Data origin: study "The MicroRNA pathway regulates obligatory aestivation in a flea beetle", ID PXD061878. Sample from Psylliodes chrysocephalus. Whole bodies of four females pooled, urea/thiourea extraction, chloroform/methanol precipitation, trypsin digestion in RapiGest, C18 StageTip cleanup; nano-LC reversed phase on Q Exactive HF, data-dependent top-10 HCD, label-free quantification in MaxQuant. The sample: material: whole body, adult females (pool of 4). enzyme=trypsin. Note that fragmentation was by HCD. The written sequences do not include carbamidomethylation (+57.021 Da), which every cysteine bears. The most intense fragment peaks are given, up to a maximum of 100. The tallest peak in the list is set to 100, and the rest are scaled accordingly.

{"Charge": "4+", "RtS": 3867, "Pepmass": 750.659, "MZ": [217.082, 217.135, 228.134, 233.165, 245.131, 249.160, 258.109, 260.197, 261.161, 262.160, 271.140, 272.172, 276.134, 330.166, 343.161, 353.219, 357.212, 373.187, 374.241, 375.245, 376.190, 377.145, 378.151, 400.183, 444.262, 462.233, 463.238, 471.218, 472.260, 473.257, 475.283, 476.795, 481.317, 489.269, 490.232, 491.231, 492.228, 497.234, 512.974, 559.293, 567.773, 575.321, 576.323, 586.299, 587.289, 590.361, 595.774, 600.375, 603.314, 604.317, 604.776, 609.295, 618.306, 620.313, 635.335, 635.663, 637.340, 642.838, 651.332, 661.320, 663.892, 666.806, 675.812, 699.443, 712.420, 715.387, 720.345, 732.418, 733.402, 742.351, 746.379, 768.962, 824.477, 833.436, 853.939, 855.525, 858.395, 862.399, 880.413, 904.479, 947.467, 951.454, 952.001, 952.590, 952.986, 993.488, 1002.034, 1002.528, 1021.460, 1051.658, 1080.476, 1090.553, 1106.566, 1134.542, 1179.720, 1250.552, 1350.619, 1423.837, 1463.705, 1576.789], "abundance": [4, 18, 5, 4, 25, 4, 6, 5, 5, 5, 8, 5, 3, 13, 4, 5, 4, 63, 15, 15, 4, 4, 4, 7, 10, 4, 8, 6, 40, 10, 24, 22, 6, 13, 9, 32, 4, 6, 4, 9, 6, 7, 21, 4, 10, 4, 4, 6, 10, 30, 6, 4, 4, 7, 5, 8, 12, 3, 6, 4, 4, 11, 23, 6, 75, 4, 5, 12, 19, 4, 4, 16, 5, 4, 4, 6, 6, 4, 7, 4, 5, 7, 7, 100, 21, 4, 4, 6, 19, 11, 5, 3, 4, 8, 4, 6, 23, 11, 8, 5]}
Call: AAQEASDKGYLTDIIPFQVPGVVKPVEK, secure
Modified residues: none
Monoisotopic mass: 2998.6015 Da
Matched intensity: 54%
Bond coverage: 17 of 27
From protein: acetyl-CoA C-acyltransferase (PSYICH_LOCUS14316, A0A9P0DD85)
Protein's organism: Psylliodes chrysocephalus
Stretches of unproven order: A1-Q3, S6-G9, G21-V22, K24-K28
Explained peaks:
internal TD: 217.082
internal PF-CO: 217.135
internal QV: 228.134
internal PF: 245.131
internal QE: 258.109
b_3: 271.140
internal FQ: 276.134
internal LTD: 330.166
internal VPGV: 353.219
y_3-H2O: 357.212
internal PFQ: 373.187
b_4: 400.183
b_5: 471.218
y_13+++: 475.283
y_9++: 476.795
internal PGVVK: 481.317
y_14+++: 512.974
b_11++: 567.773
y_11++: 590.361
y_5: 600.375
b_12-H2O++: 609.295
b_12++: 618.306
y_12++: 663.892
b_13-H2O++: 666.806
b_13++: 675.812
y_6: 699.443
y_13++: 712.420
y_14++: 768.962
y_8: 855.525
b_9: 858.395
y_9: 952.590
b_10: 1021.460
y_10: 1051.658
b_11: 1134.542
y_11: 1179.720
b_13: 1350.619
y_13: 1423.837
b_14: 1463.705
b_15: 1576.789